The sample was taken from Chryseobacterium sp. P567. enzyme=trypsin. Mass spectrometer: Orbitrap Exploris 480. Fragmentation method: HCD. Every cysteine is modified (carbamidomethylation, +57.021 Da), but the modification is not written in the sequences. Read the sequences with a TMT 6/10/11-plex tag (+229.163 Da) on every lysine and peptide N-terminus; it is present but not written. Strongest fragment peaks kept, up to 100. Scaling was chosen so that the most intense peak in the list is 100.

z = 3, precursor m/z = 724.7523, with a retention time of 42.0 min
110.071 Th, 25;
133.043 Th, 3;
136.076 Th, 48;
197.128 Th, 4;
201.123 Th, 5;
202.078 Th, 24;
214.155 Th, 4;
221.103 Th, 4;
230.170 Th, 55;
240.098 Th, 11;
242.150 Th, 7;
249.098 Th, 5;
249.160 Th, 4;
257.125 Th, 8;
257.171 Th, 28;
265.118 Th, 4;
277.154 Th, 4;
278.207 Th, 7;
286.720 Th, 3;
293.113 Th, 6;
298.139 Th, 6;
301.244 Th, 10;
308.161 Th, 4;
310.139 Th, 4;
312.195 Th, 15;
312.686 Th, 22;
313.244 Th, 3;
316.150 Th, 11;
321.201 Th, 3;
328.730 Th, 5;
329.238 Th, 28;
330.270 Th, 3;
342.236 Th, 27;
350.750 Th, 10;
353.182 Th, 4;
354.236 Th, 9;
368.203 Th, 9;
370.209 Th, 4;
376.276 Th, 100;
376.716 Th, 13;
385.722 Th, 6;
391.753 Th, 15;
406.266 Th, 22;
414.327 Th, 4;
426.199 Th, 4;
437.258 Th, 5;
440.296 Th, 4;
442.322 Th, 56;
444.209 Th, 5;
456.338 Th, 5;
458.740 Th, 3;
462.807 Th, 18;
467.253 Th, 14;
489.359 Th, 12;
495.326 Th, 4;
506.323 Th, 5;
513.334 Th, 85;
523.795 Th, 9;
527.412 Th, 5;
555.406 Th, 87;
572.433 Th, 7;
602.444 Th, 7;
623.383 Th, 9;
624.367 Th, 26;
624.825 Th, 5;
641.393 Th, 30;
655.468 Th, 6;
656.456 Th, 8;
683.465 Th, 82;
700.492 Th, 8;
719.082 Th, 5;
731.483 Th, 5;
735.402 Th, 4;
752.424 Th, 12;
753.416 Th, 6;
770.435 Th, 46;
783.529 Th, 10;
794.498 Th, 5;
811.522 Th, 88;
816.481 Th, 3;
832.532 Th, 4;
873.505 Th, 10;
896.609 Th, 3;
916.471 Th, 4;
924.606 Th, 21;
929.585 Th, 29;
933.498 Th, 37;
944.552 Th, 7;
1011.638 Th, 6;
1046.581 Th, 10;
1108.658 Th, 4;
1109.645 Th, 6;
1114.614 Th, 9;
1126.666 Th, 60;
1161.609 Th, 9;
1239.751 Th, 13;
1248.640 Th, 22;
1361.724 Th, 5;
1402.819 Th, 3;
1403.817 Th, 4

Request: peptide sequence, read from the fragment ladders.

For precursor m/z 724.7523 and charge 3+: neutral mass 2171.235 Da.

y ladder, read from the C-terminal end, beginning with water plus a proton (19.018):
y1 376.276: +357.258 = K(+229.16)
y2 513.334: +137.058 = H
y3 641.393: +128.059 = Q
y4 770.435: +129.042 = E
y5 933.498: +163.063 = Y
y6 1046.581: +113.083 = L/I
y7 1161.609: +115.028 = D
y8 1248.640: +87.031 = S
y9 1361.724: +113.084 = L/I
What remains between the final y ion and the whole peptide (MH+)? 810.52 = a gap that this step does not resolve

Take a proton (1.007) as the start and read the b series from the N-terminus:
b1 329.238: +328.231 = V with the terminal +229.16
b2 442.322: +113.084 = L/I
b3 555.406: +113.084 = L/I
b4 683.465: +128.059 = Q
b5 811.522: +128.057 = Q
b6 924.606: +113.084 = L/I
b7 1011.638: +87.032 = S
b8 1126.666: +115.028 = D
b9 1239.751: +113.085 = L/I
b10 1402.819: +163.068 = Y

Match: VLLQQISDLYEQHK, calculated mass 2171.236 Da. The steps do not tell L from I, so the letters chosen there are not shown by the ladders.

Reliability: very strong
Ion assignments: 110.071 (imm H), 136.076 (imm Y), 201.123 (internal-IS), 214.155 (internal-LQ-CO), 230.170 (cleaved tag), 242.150 (internal-LQ), 249.160 (internal-LY-CO), 257.125 (internal-QQ), 257.171 (y2++), 265.118 (internal-YE-CO), 277.154 (internal-LY), 293.113 (internal-YE), 298.139 (internal-ISD-H2O), 301.244 (a1), 312.686 (y3-NH3++), 316.150 (internal-ISD), 321.201 (y3++), 329.238 (b1), 370.209 (internal-LQQ), 376.276 (y1), 376.716 (y4-H2O++), 385.722 (y4++), 414.327 (a2), 442.322 (b2), 444.209 (internal-QISD), 458.740 (y5-NH3++), 467.253 (y5++), 495.326 (y2-H2O), 513.334 (y2), 523.795 (y6++), 527.412 (a3), 555.406 (b3), 623.383 (y3-H2O), 624.367 (y3-NH3), 624.825 (y8++), 641.393 (y3), 655.468 (a4), 683.465 (b4), 719.082 (precursor-NH3+++), 752.424 (y4-H2O), 753.416 (y4-NH3), 770.435 (y4), 783.529 (a5), 794.498 (b5-NH3), 811.522 (b5), 896.609 (a6), 916.471 (y5-NH3), 924.606 (b6), 933.498 (y5), 1011.638 (b7), 1046.581 (y6), 1108.658 (b8-H2O), 1109.645 (b8-NH3), 1126.666 (b8), 1161.609 (y7), 1239.751 (b9), 1248.640 (y8), 1361.724 (y9), 1402.819 (b10), 1403.817 (b10 13C)